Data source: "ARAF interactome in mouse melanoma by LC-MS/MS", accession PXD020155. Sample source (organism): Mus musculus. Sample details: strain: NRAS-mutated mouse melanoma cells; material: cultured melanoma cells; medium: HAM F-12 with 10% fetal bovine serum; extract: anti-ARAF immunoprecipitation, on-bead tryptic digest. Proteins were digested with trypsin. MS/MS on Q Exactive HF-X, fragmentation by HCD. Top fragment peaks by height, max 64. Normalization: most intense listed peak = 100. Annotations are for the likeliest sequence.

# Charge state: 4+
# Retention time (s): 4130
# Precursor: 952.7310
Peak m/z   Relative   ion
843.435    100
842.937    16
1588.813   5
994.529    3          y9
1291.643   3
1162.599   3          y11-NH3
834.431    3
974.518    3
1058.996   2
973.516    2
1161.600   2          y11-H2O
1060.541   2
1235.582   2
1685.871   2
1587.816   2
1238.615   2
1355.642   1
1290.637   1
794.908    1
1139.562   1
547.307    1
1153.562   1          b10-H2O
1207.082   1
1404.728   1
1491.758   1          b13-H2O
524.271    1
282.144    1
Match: GDFFPPERPQQLPHGLGGIGM[Oxidation]GLGPGGQPIDANHLSK
ID confidence: 60%
Lower-ranked matches: other (40%)
Likely co-fragmented peptide: SMPPSLETSPITDTDLAK (2+, m/z 951.97): y5 at 547.307, y9 at 973.516, y12 at 1290.637, y15 at 1587.816